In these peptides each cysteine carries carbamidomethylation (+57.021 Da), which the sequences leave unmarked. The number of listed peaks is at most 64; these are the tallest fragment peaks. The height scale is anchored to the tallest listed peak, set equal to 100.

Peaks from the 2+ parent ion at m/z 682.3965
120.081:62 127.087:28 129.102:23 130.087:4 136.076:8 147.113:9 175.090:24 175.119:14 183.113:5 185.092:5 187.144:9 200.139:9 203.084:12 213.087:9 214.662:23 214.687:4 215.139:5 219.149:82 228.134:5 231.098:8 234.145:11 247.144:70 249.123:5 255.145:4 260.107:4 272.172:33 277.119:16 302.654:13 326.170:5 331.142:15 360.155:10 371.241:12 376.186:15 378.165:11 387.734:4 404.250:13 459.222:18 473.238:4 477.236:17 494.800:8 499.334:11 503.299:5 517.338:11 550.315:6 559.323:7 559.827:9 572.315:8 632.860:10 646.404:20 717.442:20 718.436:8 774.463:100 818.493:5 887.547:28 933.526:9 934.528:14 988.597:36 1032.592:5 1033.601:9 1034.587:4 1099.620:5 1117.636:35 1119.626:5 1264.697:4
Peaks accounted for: y1 +R = 175.119; y2 +P = 272.172; y3 +V = 371.241; y4 +K = 499.334; y5 +F = 646.404; y6 +A = 717.442; y7 +G = 774.463; y7(2+) = 387.734; y8 +I = 887.547; y9 +T = 988.597; y9(2+) = 494.800; y10 +E = 1117.636; y10(2+) = 559.323; y11 +F = 1264.697; y11(2+) = 632.860; b2 +VF = 247.144; b3 +E = 376.186; b4 +T = 477.236; y2-NH3 = 255.145; y10-H2O = 1099.620; y10-H2O(2+) = 550.315; b4-H2O = 459.222; b5-H2O = 572.315; a2 = 219.149; TI-CO internal = 187.144; ET-H2O internal = 213.087; TI internal = 215.139; ET internal = 231.098; FE-CO internal = 249.123; FE internal = 277.119; FET-H2O internal = 360.155; FET internal = 378.165; imm(F) = 120.081; y10(2+) M+1 = 559.827
Suggested sequence: VFETIGAFKVPR [probable, 90%]
Chemical formula: C65H102N16O16
Error: +9.1 ppm
Explained intensity: 70%
Cleavages seen: 11 of 11
Source protein: Large ribosomal subunit protein bL9c (LOC100845905, I1IE72)
Protein positions: 116-127
Species: Brachypodium distachyon
Residues the ladder does not order: none

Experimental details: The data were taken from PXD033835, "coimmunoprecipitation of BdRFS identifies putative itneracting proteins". Sample from Brachypodium distachyon. Conditions of this sample: material: leaf; health: healthy; extract: co-immunoprecipitation eluate, in-gel trypsin digest. Protein digestion was performed with trypsin. The measurements used Q Exactive HF as the mass spectrometer and HCD for fragmentation.